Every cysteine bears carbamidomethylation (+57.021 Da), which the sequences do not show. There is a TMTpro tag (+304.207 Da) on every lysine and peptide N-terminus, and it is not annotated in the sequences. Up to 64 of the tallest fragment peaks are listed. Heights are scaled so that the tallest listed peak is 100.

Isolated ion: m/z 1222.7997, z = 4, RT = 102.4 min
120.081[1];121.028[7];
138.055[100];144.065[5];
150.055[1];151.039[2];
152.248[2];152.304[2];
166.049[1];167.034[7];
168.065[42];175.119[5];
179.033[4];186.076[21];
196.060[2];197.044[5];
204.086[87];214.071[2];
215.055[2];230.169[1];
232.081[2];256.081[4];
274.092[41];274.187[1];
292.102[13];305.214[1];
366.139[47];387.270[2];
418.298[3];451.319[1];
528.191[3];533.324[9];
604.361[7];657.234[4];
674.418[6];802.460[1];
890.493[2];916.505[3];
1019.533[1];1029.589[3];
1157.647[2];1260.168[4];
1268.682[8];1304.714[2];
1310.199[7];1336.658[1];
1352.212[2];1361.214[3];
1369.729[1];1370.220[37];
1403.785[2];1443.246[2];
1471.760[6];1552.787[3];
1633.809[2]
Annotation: 175.119: y1 +R | 274.187: y2 +V | 387.270: y3 +L | 674.418: y6 +STV | 890.493: y8 +TD | 1019.533: y9 +E | 418.298: b1 +L | 533.324: b2 +D | 604.361: b3 +A | 802.460: b5 +PT | 916.505: b6 +N | 1029.589: b7 +L | 1157.647: b8 +Q | 1304.714: b9 +F | 1403.785: b10 +V | 138.055: oxonium HexNAc fragment | 144.065: oxonium HexNAc fragment | 168.065: oxonium HexNAc-2H2O | 186.076: oxonium HexNAc-H2O | 204.086: oxonium HexNAc | 274.092: oxonium NeuAc-H2O | 292.102: oxonium NeuAc | 366.139: oxonium HexHexNAc | 528.191: oxonium Hex2HexNAc | 657.234: oxonium HexHexNAcNeuAc | 1268.682: Y0^2+ | 1370.220: Y1^2+ | 1443.246: Y1+Fuc^2+ | 1471.760: Y2^2+ | 1552.787: Y3^2+ | 1633.809: Y4^2+ | 120.081: Imm-F | 305.214: whole tag
Peptide matches: {"LDAPTNLQFVN(HexNAc4Hex5Fuc1NeuAc2)ETDSTVLVR picked at isotope +1": "90%"}
PTMs: an N-glycan of composition HexNAc4Hex5Fuc1NeuAc2 on N11
Theoretical neutral mass: 4886.1809 Da
Explained intensity: 88%
Protein: Fibronectin (FN1, P02751)
Protein positions: 997-1016

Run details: Sample source (organism): Homo sapiens. Enzyme: trypsin. Instrument: Orbitrap Exploris 480, HCD.